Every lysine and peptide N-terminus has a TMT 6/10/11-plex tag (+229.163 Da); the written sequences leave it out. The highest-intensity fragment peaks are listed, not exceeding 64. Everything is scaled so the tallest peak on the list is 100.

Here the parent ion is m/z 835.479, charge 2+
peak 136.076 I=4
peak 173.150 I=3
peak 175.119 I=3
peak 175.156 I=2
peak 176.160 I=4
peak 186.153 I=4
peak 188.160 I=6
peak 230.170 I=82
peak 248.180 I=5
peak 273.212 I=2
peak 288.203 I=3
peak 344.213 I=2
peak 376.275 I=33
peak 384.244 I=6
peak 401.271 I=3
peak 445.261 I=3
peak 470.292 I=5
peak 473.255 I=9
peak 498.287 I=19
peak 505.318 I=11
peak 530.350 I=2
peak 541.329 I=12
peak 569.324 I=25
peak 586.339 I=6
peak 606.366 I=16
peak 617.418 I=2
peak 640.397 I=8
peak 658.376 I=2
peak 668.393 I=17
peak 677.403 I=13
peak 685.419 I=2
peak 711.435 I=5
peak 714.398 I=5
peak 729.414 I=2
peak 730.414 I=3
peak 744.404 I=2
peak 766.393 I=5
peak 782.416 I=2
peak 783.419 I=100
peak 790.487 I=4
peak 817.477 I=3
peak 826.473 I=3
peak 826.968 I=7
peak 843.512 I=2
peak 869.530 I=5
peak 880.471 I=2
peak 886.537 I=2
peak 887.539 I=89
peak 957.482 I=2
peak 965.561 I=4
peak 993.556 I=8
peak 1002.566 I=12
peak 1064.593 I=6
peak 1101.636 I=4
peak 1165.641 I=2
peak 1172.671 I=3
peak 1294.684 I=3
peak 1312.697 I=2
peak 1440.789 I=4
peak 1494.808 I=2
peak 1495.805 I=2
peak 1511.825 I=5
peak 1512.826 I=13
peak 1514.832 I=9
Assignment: PGNAVDPLATEK
Confidence in the match: 0.99
Alternatives: nothing close
Chemical formula: C68[13C]8H126N16[15N]2O23; Share of listed intensity explained: 79%; Backbone bonds with an ion: 10 of 11; Measured neutral mass: 1668.943 Da; Order taken from the database: P1-G2
Peak annotations:
intact tag 230.170
y1 376.275
b2 384.244
a3 470.292
b3 498.287
y2 505.318
a4 541.329
b4 569.324
y3 606.366
a5 640.397
b5 668.393
y4 677.403
b6-NH3 766.393
b6 783.419
y5 790.487
p-H2O^2 826.473
p-NH3^2 826.968
y6-H2O 869.530
b7 880.471
y6 887.539
a8 965.561
b8 993.556
y7 1002.566
b9 1064.593
y8 1101.636
b10 1165.641
y9 1172.671
b11 1294.684

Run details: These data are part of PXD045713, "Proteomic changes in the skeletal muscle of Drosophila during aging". In terms of species, the sample is from Drosophila melanogaster. The sample: run type: fraction series; strain: w1118; material: thorax (skeletal muscle), male; mixed conditions: age 1 week and 8 weeks; fraction: 12. The proteins underwent trypsin digestion. Precursors were fragmented using HCD; instrument: Orbitrap Fusion.